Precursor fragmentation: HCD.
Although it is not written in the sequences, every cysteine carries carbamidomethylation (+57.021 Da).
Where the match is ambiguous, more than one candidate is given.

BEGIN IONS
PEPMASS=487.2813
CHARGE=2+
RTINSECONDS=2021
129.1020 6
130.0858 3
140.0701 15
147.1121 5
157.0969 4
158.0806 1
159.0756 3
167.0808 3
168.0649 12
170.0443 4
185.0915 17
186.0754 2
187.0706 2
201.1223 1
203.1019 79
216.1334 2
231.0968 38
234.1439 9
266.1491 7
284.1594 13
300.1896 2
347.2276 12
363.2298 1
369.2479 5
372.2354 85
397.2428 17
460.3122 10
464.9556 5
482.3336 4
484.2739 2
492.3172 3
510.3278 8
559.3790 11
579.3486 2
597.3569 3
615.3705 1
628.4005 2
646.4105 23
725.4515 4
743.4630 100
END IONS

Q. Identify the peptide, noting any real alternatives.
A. TEPSVILSK, 0.99

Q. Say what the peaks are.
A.
- 129.1020: y1-H2O
- 130.0858: y1-NH3
- 147.1121: y1
- 157.0969: internal-PS-CO
- 167.0808: internal-PS-H2O
- 185.0915: internal-PS
- 201.1223: internal-LS
- 203.1019: a2
- 216.1334: y2-H2O
- 231.0968: b2
- 234.1439: y2
- 266.1491: internal-PSV-H2O
- 284.1594: internal-PSV
- 300.1896: internal-SVI
- 347.2276: y3
- 363.2298: y7-H2O(2+)
- 372.2354: y7(2+)
- 397.2428: internal-PSVI
- 460.3122: y4
- 510.3278: internal-PSVIL
- 559.3790: y5
- 597.3569: internal-PSVILS
- 628.4005: y6-H2O
- 646.4105: y6
- 725.4515: y7-H2O
- 743.4630: y7